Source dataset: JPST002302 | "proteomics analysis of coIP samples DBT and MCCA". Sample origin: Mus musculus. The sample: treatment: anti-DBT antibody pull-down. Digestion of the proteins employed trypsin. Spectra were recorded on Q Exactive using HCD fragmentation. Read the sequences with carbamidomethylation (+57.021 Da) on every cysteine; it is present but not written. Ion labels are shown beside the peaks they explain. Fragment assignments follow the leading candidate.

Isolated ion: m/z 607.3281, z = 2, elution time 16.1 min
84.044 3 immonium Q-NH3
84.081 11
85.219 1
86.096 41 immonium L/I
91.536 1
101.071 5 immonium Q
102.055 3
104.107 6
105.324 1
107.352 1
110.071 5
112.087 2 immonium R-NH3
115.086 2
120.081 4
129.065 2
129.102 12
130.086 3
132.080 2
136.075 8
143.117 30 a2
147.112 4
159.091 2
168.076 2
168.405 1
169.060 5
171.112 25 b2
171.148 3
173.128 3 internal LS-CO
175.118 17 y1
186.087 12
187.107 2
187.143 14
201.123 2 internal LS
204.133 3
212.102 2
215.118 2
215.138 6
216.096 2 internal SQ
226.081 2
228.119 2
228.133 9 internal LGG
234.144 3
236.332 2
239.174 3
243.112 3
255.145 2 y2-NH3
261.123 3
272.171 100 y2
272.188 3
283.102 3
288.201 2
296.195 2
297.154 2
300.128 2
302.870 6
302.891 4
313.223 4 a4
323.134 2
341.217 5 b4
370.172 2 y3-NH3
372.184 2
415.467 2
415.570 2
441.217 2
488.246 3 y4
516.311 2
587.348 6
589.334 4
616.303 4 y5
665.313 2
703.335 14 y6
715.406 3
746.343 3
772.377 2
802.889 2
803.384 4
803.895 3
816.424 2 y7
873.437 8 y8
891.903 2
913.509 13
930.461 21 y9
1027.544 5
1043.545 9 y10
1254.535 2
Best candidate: AVLGGLSQTDPR
P(correct): 0.99
Other candidates: nothing close
Calculated mass: 1212.6463 Da | Precursor error: -3.8 ppm | Explained intensity: 58% | Backbone bonds with an ion: 9 of 11 | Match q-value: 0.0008 | Protein's organism: Mus musculus | Precursor neutral mass: 1212.642 Da